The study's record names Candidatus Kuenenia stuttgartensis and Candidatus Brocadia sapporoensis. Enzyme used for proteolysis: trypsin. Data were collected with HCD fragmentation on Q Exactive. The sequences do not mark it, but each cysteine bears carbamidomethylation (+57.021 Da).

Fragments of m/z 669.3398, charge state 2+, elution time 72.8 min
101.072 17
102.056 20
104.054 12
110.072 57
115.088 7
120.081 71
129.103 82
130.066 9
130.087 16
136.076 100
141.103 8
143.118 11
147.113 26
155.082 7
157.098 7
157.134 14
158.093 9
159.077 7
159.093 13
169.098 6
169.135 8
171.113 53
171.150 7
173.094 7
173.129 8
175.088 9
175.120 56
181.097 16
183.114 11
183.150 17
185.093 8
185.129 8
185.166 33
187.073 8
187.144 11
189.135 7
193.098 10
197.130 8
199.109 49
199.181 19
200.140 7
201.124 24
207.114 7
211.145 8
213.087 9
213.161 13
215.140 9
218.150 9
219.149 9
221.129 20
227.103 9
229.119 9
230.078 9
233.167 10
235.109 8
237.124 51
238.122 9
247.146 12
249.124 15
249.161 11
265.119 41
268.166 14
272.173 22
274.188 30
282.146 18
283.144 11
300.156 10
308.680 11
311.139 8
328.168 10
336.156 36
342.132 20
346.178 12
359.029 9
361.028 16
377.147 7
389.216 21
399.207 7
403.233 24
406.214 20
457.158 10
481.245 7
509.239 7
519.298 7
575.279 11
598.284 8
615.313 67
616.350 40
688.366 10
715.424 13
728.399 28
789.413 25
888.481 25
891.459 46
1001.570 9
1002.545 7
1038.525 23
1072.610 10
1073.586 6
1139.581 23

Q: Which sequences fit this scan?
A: TPTFYIPDEVR (confidence 90%)

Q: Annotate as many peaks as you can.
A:
imm. E 102.056
imm. F 120.081
imm. Y 136.076
y1-NH3 158.093
a2 171.113
y1 175.120
b2-H2O 181.097
b2 199.109
y2 274.188
b3-H2O 282.146
b3 300.156
internal PTF-H2O 328.168
internal PDE 342.132
internal PTF 346.178
y3 403.233
internal PTFY 509.239
y5-NH3 598.284
y5 615.313
y6 728.399
y7 891.459
y8 1038.525
y9 1139.581
Probably mixed in: IKDTVPEDDYIVPIGMAK, 3+, precursor 668.68. Ions: y1 147.113, y2 218.150, y4 406.214, y5 519.298, y6 616.350, y7 715.424